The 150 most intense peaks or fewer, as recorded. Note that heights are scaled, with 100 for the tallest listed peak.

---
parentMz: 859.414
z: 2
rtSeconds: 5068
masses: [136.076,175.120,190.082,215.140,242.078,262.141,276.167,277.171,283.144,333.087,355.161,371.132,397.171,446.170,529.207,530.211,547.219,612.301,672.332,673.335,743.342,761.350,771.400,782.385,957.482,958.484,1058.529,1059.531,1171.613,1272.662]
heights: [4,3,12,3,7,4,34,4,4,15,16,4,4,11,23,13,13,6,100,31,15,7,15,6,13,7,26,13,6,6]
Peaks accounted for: 175.120 y1; 276.167 y2; 672.332 y6; 771.400 y7; 957.482 y8; 1058.529 y9; 1171.613 y10; 1272.662 y11; 333.087 b2; 446.170 b3; 547.219 b4; 761.350 b6; 529.207 b4-H2O; 743.342 b6-H2O; 215.140 internal LT; 397.171 internal PPSD; 277.171 y2 iso1; 530.211 b4-H2O iso1; 673.335 y6 iso1; 958.484 y8 iso1; 1059.531 y9 iso1
Suggested sequence: (cam)-DC(cam)LTLTWVPPSDTR
P(correct): 85%
Mods: carbamidomethylation on the N-terminus and carbamidomethylation on C2; Chemical formula: C74H116N20O25S; Matched intensity: 85%; Backbone bonds with an ion: 9 of 13; From protein: Myomesin-3 (Myom3, A2ABU4)

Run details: Origin (species): Mus musculus. Experimental condition: material: soleus muscle fiber sarcoplasm, laser-microdissected; extract: tryptic digest. The digest was prepared with trypsin. MS/MS acquired on Q Exactive.